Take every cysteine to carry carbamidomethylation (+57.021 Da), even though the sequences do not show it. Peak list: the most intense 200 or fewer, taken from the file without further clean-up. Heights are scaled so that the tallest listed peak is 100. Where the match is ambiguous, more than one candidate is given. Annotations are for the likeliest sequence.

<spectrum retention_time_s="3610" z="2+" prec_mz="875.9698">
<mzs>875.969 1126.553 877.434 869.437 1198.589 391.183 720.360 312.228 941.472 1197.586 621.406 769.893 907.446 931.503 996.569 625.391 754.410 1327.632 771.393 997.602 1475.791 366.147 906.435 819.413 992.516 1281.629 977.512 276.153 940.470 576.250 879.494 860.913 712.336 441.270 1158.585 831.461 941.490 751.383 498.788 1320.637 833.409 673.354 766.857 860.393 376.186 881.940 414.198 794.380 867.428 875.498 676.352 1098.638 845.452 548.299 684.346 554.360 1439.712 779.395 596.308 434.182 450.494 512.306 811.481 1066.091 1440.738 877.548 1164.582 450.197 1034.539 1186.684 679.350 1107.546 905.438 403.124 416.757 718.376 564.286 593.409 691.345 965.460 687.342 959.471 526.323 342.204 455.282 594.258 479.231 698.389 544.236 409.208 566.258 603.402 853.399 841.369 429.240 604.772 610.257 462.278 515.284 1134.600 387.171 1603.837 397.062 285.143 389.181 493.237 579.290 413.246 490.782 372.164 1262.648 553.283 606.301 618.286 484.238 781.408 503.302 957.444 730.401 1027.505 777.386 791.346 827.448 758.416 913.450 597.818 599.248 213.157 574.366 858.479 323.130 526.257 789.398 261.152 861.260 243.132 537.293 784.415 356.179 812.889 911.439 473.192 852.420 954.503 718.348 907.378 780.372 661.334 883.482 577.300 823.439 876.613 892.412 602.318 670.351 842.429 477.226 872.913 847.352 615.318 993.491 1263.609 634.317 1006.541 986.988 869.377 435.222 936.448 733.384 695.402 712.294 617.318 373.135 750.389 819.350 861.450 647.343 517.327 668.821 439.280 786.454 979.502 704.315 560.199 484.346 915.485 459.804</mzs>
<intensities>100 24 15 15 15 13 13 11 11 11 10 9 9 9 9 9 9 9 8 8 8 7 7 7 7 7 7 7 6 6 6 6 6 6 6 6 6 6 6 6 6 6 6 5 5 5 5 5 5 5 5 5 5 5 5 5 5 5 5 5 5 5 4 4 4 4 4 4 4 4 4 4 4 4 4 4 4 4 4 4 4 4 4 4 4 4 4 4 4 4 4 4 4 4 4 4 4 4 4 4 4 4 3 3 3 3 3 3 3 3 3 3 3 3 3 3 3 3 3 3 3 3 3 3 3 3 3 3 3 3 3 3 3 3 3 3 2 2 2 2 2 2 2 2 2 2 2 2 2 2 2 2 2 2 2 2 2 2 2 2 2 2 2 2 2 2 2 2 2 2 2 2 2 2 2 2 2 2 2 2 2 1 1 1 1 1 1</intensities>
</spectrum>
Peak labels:
- b2, 213.157
- y2, 276.153
- b3, 312.228
- int VLE, 342.204
- y3, 391.183
- y7²⁺, 435.222
- int VVLE, 441.270
- b5, 554.360
- b6, 625.391
- y12²⁺, 720.360
- y6, 754.410
- y13²⁺, 769.893
- b7, 811.481
- y7-NH3, 852.420
- y7, 869.437
- parent²⁺, 875.969
- y8, 940.470
- y9, 1126.553
- b10, 1134.600
- y10, 1197.586
- y10 M+1, 1198.589
- y12, 1439.712
- b13, 1475.791
Proposed peptides:
1) LVVLEAWADHLIDEK (confident)
Modifications: none; Formula: C81H127N19O24; Intensity explained: 31%; Measured neutral mass: 1749.925 Da

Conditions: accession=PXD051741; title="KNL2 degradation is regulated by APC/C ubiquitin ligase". Species sampled: Arabidopsis thaliana. Recorded for this sample: extract: IgG bead affinity purification, in-gel tryptic digest. The proteins had been digested by trypsin. Run on maXis.